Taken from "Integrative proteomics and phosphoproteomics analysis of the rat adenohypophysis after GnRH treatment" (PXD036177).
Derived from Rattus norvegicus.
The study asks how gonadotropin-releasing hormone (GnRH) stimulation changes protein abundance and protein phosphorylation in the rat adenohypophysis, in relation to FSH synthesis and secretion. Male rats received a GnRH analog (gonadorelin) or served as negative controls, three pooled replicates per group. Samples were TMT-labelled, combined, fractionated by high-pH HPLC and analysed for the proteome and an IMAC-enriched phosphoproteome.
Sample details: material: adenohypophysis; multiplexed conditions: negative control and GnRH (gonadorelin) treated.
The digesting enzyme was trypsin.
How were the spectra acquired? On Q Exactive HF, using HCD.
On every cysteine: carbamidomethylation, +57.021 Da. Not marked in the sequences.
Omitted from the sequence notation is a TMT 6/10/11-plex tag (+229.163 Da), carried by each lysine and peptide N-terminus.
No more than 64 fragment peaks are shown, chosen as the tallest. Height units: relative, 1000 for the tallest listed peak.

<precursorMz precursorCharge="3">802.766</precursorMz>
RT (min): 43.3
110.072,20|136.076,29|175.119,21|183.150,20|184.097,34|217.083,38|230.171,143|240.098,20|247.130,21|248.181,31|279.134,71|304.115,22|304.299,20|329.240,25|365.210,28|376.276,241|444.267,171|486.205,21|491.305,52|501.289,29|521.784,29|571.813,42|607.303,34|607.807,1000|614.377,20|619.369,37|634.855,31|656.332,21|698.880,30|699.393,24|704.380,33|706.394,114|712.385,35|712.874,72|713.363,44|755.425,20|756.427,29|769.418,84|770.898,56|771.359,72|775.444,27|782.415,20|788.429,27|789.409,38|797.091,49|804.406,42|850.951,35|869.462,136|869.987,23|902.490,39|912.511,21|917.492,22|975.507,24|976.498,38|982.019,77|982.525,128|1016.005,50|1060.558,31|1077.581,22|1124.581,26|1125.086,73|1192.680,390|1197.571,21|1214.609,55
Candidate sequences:
* VDERPCIDPLLYSQDK, 99%
Modified residues: only the fixed ones
Chemical formula: C100[13C]8H174N24[15N]2O33S
Theoretical neutral mass: 2405.2666 Da
Backbone bonds with an ion: 12 of 15
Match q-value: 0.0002
Fragment assignments: 136.076 immonium Y, 230.171 tag ion, 329.240 b1, 365.210 b4++, 376.276 y1, 444.267 b2, 486.205 internal-PCID, 491.305 y2, 607.807 b8++, 619.369 y3, 656.332 b9++, 706.394 y4, 712.385 b4-NH3, 712.874 b10++, 769.418 b11++, 797.091 precursor-NH3+++, 850.951 b12++, 869.462 y5, 917.492 y13++, 982.019 y14++, 982.525 y14++ iso1, 1016.005 b15++, 1192.680 y8, 1197.571 b8-NH3, 1214.609 b8